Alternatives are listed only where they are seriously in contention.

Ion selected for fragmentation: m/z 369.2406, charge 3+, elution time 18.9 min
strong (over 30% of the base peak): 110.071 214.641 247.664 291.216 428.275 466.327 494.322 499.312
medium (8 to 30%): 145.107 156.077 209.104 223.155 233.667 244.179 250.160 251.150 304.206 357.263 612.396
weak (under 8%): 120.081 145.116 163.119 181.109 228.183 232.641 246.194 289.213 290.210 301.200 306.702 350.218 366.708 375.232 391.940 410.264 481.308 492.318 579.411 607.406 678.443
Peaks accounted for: 291.22 y1 +K[iTRAQ4plex]; 428.28 y2 +H; 214.64 y2^2; 499.31 y3 +A; 250.16 y3^2; 612.40 y4 +L; 306.70 y4^2; 375.23 y5^2 +H; 244.18 b1 +[iTRAQ4plex]-V; 357.26 b2 +L; 494.32 b3 +H; 247.66 b3^2; 607.41 b4 +L; 304.21 b4^2; 678.44 b5 +A; 410.26 y2-H2O; 466.33 a3; 579.41 a4; 181.11 int AH-CO; 209.10 int AH; 223.16 int LH-CO; 251.15 int LH; 110.07 immonium H
Call: [iTRAQ4plex]-VLHLAHK[iTRAQ4plex], probability 99%
Mods: an iTRAQ 4-plex tag on the N-terminus and an iTRAQ 4-plex tag on K7 | Chemical formula: C46[13C]6H88N14[15N]2O10 | Matched intensity: 85% | Bonds covered: 6 of 6

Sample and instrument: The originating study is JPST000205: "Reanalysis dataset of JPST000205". Source organism: Homo sapiens. Conditions of this sample: strain: HCT116; material: cells; health: colorectal cancer; itraq mix: metastatic clone (116, 117) vs non-metastatic parent clone (114, 115). The digesting enzyme was trypsin. Instrument used: LTQ Orbitrap Velos.